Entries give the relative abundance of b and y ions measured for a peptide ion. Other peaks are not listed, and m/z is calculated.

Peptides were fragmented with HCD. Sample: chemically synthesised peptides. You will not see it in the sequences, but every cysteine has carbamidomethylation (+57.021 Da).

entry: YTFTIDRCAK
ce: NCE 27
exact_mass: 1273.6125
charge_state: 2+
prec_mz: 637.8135
moz: [147.113, 218.150, 265.118, 378.181, 381.700, 412.187, 432.224, 505.758, 513.234, 529.242, 534.282, 556.282, 564.761, 626.318, 649.309, 741.345, 762.393, 863.440, 897.446, 1010.509, 1057.477, 1111.556, 1128.514]
i: [16, 5, 38, 4, 2, 3, 12, 100, 9, 2, 35, 61, 2, 1, 35, 7, 30, 50, 2, 56, 4, 11, 15]
ann: ["y1+", "y2+", "b2+", "y3+", "y6++", "b3+", "y7++", "y8++", "b4+", "b8++", "y4+", "y9++", "b9++", "b5+", "y5+", "b6+", "y6+", "y7+", "b7+", "y8+", "b8+", "y9+", "b9+"]

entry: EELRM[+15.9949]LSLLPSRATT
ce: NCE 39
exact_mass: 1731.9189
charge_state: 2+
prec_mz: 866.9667
moz: [120.066, 221.113, 259.092, 372.177, 448.251, 528.278, 535.283, 632.336, 721.395, 737.924, 745.420, 858.504, 875.429, 945.536, 988.513, 1058.620, 1101.597]
i: [10, 14, 74, 8, 13, 50, 9, 100, 5, 10, 41, 41, 6, 67, 10, 51, 15]
ann: ["y1+", "y2+", "b2+", "b3+", "y4+", "b4+", "y5+", "y6+", "b12++", "y13++", "y7+", "y8+", "b7+", "y9+", "b8+", "y10+", "b9+"]

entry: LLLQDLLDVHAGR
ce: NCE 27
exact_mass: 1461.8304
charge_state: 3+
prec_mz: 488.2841
moz: [220.622, 227.175, 232.140, 270.156, 303.178, 327.670, 340.259, 384.212, 440.236, 440.754, 498.267, 539.305, 562.296, 583.345, 618.838, 654.332, 675.380, 767.416, 880.500, 995.527]
i: [3, 47, 6, 8, 10, 2, 5, 9, 16, 11, 33, 12, 35, 5, 100, 26, 16, 18, 10, 27]
ann: ["y4++", "b2+", "y2+", "y5++", "y3+", "y6++", "b3+", "y7++", "y4+", "y8++", "y9++", "y5+", "y10++", "b5+", "y11++", "y6+", "y12++", "y7+", "y8+", "y9+"]

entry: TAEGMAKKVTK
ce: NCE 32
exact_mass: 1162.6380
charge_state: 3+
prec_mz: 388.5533
moz: [147.113, 173.092, 248.160, 302.213, 337.732, 347.229, 403.252, 431.763, 475.324, 496.284, 531.802, 603.419, 674.456, 805.496, 862.518, 916.492]
i: [51, 100, 55, 2, 14, 27, 16, 65, 39, 41, 33, 33, 61, 10, 37, 6]
ann: ["y1+", "b2+", "y2+", "y5++", "y6++", "y3+", "y7++", "y8++", "y4+", "y9++", "y10++", "y5+", "y6+", "y7+", "y8+", "b9+"]

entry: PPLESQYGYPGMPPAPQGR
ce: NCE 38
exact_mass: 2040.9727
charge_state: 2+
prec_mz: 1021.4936
moz: [175.119, 195.113, 232.140, 308.197, 437.239, 457.252, 524.271, 625.342, 652.330, 722.394, 815.393, 853.435, 872.415, 910.456, 1007.509, 1035.478, 1170.572, 1227.594, 1390.657, 1605.748]
i: [24, 8, 2, 18, 31, 23, 5, 12, 11, 66, 4, 4, 3, 10, 100, 3, 10, 32, 16, 9]
ann: ["y1+", "b2+", "y2+", "b3+", "b4+", "y4+", "b5+", "y6+", "b6+", "y7+", "b7+", "y8+", "b8+", "y9+", "y10+", "b9+", "y11+", "y12+", "y13+", "y15+"]

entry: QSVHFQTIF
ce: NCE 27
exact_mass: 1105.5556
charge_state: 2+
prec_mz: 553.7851
moz: [166.086, 279.170, 364.180, 414.704, 452.225, 471.246, 599.294, 727.352, 792.404, 828.400, 941.484]
i: [100, 24, 6, 36, 4, 4, 9, 18, 7, 77, 27]
ann: ["y1+", "y2+", "b6++", "b7++", "b4+", "b8++", "b5+", "b6+", "y6+", "b7+", "b8+"]

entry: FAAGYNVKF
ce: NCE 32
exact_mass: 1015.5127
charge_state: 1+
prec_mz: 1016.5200
moz: [219.113, 290.150, 294.181, 347.171, 393.250, 507.293, 510.235, 624.278, 670.356, 723.346, 727.377, 798.414, 869.452]
i: [34, 22, 94, 37, 18, 54, 46, 64, 26, 100, 30, 48, 41]
ann: ["b2+", "b3+", "y2+", "b4+", "y3+", "y4+", "b5+", "b6+", "y5+", "b7+", "y6+", "y7+", "y8+"]

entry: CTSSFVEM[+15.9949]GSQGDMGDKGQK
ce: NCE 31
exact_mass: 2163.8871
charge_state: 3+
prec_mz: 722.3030
moz: [147.113, 262.086, 275.171, 332.193, 349.118, 382.192, 460.288, 468.216, 532.245, 575.761, 583.218, 604.272, 632.336, 677.790, 742.311, 763.377, 791.845, 811.329, 865.380, 878.404, 908.896, 935.425, 952.412, 1002.935, 1063.484, 1150.516, 1207.537, 1354.573]
i: [29, 79, 4, 32, 18, 7, 39, 14, 7, 7, 7, 18, 25, 36, 57, 36, 50, 7, 39, 32, 39, 68, 100, 7, 18, 7, 32, 7]
ann: ["y1+", "b2+", "y2+", "y3+", "b3+", "y7++", "y4+", "y9++", "y10++", "y11++", "b5+", "y12++", "y6+", "y13++", "y14++", "y7+", "y15++", "b7+", "y16++", "y8+", "y17++", "y9+", "y18++", "y19++", "y10+", "y11+", "y12+", "y13+"]

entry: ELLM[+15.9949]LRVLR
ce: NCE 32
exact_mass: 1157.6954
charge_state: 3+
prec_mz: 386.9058
moz: [175.119, 272.190, 288.203, 328.732, 387.271, 402.250, 458.792, 515.334]
i: [32, 15, 6, 76, 21, 94, 100, 6]
ann: ["y1+", "y4++", "y2+", "y5++", "y3+", "y6++", "y7++", "y8++"]

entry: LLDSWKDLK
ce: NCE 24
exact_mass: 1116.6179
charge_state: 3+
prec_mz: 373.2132
moz: [147.113, 227.175, 260.197, 342.202, 345.203, 375.224, 388.719, 429.721, 446.232, 502.774, 689.398, 776.430, 858.436, 891.457]
i: [23, 10, 100, 2, 3, 9, 24, 2, 57, 96, 12, 26, 5, 18]
ann: ["y1+", "b2+", "y2+", "b3+", "y5++", "y3+", "y6++", "b7++", "y7++", "y8++", "y5+", "y6+", "b7+", "y7+"]

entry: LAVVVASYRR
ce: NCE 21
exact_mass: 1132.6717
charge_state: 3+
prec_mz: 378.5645
moz: [175.119, 185.128, 284.197, 326.680, 376.214, 425.748, 475.283, 510.801]
i: [1, 14, 2, 1, 11, 29, 100, 63]
ann: ["y1+", "b2+", "b3+", "y5++", "y6++", "y7++", "y8++", "y9++"]